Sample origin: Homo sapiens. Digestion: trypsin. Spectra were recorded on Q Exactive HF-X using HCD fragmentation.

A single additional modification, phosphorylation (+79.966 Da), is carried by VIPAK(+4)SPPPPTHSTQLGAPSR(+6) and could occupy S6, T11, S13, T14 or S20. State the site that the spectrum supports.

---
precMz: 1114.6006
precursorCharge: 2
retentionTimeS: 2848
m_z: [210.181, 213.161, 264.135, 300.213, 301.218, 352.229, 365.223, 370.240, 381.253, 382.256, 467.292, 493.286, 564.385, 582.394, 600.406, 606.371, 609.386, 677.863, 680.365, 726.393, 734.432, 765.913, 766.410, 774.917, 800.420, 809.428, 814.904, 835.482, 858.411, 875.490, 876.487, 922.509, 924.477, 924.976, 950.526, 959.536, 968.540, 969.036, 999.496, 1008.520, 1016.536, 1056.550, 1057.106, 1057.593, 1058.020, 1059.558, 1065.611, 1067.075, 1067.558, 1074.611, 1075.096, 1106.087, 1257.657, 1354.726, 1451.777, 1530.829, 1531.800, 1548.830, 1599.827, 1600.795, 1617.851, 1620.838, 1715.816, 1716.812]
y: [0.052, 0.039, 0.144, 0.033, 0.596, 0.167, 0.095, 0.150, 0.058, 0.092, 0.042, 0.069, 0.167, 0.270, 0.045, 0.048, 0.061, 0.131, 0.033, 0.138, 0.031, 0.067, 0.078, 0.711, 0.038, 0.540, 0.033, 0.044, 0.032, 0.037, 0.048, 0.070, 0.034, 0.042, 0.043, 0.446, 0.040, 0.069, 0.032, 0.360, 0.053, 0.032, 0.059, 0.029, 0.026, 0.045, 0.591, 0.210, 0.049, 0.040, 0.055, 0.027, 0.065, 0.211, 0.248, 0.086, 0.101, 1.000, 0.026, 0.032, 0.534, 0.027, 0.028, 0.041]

The modification sits at S6, so the peptide is VIPAK(+4)S(ph)PPPPTHSTQLGAPSR(+6). y(15)^2 at 774.917, y(14) at 1451.777 and y(15) at 1548.830 can be matched with the modification on S6, but not with it on T11. y(15)^2 at 774.917, y(14) at 1451.777 and y(15) at 1548.830: consistent with S6, not with S13. With the modification on S6 there is a fit to y(15)^2 at 774.917, y(14) at 1451.777 and y(15) at 1548.830; with it on T14 there is not.

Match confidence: 0.99
Peak labels:
mz,ion
1548.830,y(15)
774.917,y(15)^2
301.218,internal PAK(+4)
1065.611,parent-H3PO4^2
809.428,y(16)-H3PO4^2
1617.851,y(16)-H3PO4
959.536,y(19)-H3PO4^2
1008.520,y(19)^2
582.394,b(6)-H3PO4
1451.777,y(14)
1354.726,y(13)
726.393,y(14)^2
677.863,y(13)^2
1531.800,y(15)-NH3
365.223,y(3)
1530.829,y(15)-H2O
766.410,y(15)-NH3^2
922.509,y(9)
493.286,y(5)
765.913,y(15)-H2O^2
1257.657,y(12)
381.253,b(4)
606.371,y(6)
1059.558,y(10)
835.482,y(8)
924.976,y(17)^2+i
1716.812,y(16)+i
213.161,b(2)
875.490,y(17)-H3PO4^2
924.477,y(17)^2
680.365,b(6)
858.411,y(16)^2
1056.550,y(20)-NH3^2
734.432,y(7)
1715.816,y(16)
1106.087,parent-NH3^2